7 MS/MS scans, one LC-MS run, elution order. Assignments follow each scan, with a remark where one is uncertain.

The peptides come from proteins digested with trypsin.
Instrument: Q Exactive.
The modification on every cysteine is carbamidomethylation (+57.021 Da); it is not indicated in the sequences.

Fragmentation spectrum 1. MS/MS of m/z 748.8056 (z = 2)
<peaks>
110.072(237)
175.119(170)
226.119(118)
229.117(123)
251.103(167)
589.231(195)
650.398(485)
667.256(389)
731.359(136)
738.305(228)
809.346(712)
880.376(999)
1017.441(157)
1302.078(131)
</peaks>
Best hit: DYNSHAAASCMNR
Est. probability: 98%
Bonds covered: 6 of 12
Marked peaks: H immonium 110.072, y1 175.119, a2 251.103, y5 667.256, y6 738.305, y7 809.346, y8 880.376, y9 1017.441

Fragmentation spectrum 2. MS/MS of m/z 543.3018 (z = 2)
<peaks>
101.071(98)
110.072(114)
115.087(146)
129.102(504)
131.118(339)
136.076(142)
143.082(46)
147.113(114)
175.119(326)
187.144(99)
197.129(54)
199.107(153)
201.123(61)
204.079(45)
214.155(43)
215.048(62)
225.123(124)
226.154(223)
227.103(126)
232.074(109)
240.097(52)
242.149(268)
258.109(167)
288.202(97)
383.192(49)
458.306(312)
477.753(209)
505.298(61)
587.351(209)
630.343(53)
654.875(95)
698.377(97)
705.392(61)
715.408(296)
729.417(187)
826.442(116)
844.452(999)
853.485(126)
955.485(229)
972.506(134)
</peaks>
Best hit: IQEQEGLLR
Est. probability: 99%
Bonds covered: 7 of 8
Marked peaks: Q immonium 101.071, y1 175.119, a2 214.155, b2-NH3 225.123, int(QE-H2O) 240.097, b2 242.149, int(QE) 258.109, y2 288.202, y4 458.306, y8-H2O^2 477.753, y5 587.351, y6-NH3 698.377, y6 715.408, y7-H2O 826.442, y7 844.452, y8-NH3 955.485, y8 972.506

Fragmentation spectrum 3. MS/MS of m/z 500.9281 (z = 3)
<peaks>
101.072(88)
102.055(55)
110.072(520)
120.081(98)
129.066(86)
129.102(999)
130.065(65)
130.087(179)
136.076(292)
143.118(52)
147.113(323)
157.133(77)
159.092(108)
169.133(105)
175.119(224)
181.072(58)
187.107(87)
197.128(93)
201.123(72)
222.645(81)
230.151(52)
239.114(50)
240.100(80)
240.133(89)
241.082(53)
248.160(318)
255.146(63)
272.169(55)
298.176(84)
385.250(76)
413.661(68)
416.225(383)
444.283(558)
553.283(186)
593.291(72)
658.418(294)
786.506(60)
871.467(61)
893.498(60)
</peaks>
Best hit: unknown

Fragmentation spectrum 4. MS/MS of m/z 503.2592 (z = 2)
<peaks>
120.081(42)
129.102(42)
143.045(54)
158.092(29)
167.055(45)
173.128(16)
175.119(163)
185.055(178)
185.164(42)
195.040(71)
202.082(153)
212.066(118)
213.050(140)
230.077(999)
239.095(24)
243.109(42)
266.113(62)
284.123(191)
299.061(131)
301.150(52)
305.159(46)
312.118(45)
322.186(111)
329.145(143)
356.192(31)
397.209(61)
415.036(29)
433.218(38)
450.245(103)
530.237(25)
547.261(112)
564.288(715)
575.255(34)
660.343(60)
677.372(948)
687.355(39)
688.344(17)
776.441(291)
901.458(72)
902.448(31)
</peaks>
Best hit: DNVLNQFR
Est. probability: 95%
Bonds covered: 6 of 7
Marked peaks: F immonium 120.081, y1-NH3 158.092, y1 175.119, a2 202.082, b2-H2O 212.066, b2-NH3 213.050, b2 230.077, int(NQ) 243.109, a3 301.150, y2-NH3 305.159, b3-NH3 312.118, y2 322.186, b3 329.145, int(LNQ) 356.192, y3-NH3 433.218, y3 450.245, y4-NH3 547.261, y4 564.288, y5-NH3 660.343, y5 677.372, y6 776.441

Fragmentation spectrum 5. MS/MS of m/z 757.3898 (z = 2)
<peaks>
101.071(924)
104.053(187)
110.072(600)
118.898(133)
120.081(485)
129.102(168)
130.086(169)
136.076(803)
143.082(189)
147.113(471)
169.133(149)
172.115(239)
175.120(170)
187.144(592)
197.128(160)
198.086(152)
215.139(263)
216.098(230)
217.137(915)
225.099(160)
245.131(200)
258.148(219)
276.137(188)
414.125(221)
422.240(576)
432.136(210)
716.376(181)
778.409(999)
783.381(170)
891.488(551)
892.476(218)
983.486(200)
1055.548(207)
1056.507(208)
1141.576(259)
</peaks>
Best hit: MLQSYLGAEVFQK
Est. probability: 95%
Bonds covered: 6 of 12
Marked peaks: Q immonium 101.071, M immonium 104.053, F immonium 120.081, y1-H2O 129.102, y1-NH3 130.086, Y immonium 136.076, y1 147.113, int(QS-H2O) 198.086, int(QS) 216.098, a2 217.137, b2 245.131, y2-NH3 258.148, y3 422.240, y7 778.409, y8 891.488, y10 1141.576

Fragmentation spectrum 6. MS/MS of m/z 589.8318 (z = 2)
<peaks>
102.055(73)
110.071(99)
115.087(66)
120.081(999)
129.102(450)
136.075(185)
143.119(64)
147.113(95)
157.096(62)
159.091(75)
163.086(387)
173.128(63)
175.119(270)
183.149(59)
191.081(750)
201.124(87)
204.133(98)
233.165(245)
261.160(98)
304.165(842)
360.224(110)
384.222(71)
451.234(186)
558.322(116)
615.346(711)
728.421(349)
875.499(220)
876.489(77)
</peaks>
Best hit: LFGPSIIFER
Est. probability: 30%
Other candidates: something else 70%
Marked peaks: E immonium 102.055, F immonium 120.081, int(SI-CO) 173.128, y1 175.119, int(SI) 201.124, a2 233.165, b2 261.160, y2 304.165, y3 451.234, b6 615.346, b7 728.421, b8 875.499

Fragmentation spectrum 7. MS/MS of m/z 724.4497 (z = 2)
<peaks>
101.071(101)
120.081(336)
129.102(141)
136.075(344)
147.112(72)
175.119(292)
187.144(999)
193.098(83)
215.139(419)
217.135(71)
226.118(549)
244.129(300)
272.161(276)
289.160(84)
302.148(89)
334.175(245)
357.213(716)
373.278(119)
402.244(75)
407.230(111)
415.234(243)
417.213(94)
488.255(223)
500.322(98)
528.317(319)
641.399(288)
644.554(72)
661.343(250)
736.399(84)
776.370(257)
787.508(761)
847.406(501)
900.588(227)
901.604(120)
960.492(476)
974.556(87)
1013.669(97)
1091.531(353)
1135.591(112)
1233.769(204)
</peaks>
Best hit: TLGYLIPGFILLK
Est. probability: 98%
Bonds covered: 7 of 12
Marked peaks: F immonium 120.081, y1-H2O 129.102, Y immonium 136.075, y1 147.112, a2 187.144, b2 215.139, b3 272.161, int(PGF) 302.148, int(LGY) 334.175, y3 373.278, int(IPGF) 415.234, b4-H2O 417.213, int(PGFIL) 528.317, int(PGFILL) 641.399, y7 787.508, y8 900.588, y9 1013.669, y11 1233.769